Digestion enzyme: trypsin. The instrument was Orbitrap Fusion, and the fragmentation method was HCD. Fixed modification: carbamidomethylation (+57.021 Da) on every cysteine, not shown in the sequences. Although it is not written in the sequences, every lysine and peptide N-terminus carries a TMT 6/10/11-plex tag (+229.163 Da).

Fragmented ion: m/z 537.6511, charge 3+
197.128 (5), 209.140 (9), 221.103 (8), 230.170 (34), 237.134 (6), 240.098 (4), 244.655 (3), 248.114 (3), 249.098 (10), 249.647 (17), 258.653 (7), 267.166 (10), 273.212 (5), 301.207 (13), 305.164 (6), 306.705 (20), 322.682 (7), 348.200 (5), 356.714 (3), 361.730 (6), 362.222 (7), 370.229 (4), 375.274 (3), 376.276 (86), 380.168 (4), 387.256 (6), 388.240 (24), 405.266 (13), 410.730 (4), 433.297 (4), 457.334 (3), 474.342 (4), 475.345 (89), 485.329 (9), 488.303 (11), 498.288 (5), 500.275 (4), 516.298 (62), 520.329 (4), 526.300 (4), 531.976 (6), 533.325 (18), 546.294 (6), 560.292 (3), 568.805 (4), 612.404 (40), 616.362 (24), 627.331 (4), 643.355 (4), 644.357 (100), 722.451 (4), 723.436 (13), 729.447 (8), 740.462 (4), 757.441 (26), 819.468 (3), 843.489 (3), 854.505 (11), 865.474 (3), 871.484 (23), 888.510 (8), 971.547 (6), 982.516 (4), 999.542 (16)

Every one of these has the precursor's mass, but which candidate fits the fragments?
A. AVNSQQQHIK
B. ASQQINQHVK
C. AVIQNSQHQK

Candidate B.

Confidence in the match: very strong
Fragment assignments:
- internal HV-CO, 209.140
- whole tag, 230.170
- internal HV, 237.134
- a(1), 273.212
- b(1), 301.207
- y(3)^2+, 306.705
- y(4)-NH3^2+, 362.222
- b(2)-H2O, 370.229
- y(1), 376.276
- internal NQH, 380.168
- b(2), 388.240
- y(2)-H2O, 457.334
- y(2), 475.345
- a(3), 488.303
- b(3)-H2O, 498.288
- b(3), 516.298
- parent-NH3^3+, 531.976
- b(8)-NH3^2+, 560.292
- b(8)^2+, 568.805
- y(3), 612.404
- a(4), 616.362
- b(4)-NH3, 627.331
- b(4), 644.357
- y(4)-H2O, 722.451
- y(4)-NH3, 723.436
- a(5), 729.447
- y(4), 740.462
- b(5), 757.441
- a(6), 843.489
- y(5), 854.505
- b(6), 871.484
- a(7), 971.547
- b(7)-NH3, 982.516
- b(7), 999.542